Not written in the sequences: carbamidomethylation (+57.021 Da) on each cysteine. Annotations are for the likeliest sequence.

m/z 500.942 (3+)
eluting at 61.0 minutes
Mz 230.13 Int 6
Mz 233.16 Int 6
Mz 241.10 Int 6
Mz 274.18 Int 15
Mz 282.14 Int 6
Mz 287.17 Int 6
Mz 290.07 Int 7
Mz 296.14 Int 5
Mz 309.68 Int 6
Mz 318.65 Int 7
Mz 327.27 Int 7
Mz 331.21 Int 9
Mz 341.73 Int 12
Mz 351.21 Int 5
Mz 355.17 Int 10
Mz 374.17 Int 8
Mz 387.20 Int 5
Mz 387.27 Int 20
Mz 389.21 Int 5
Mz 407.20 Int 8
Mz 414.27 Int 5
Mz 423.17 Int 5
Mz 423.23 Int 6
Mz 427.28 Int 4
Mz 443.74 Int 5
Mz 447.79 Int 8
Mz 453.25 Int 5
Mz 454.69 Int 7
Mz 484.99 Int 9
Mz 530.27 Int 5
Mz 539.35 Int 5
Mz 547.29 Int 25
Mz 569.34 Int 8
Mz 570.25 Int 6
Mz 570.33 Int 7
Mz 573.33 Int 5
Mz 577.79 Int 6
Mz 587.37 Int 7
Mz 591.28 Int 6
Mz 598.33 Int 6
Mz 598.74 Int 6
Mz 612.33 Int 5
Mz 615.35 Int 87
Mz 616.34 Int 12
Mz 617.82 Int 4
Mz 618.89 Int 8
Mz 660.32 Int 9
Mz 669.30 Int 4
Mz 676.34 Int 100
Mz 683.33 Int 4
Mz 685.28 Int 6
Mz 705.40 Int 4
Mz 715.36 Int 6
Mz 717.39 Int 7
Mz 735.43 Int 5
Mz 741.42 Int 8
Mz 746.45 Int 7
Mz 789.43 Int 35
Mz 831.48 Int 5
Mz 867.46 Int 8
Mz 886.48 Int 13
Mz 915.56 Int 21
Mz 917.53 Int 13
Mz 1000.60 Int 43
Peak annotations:
274.18	y2
387.27	y3
547.29	y4
676.34	y5
789.43	y6
886.48	y7
443.74	y7^2+
615.35	b5
530.27	y4-NH3
598.33	b5-NH3
374.17	int LEM
Best candidate: KLEMLPIECIVR
Est. probability: 0.99
Modifications: only the fixed ones
Calculated monoisotopic mass: 1499.8204 Da
Explained intensity: 45%
Cleavages seen: 6 of 11
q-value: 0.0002
Precursor neutral mass: 1499.804 Da

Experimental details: enzyme=trypsin.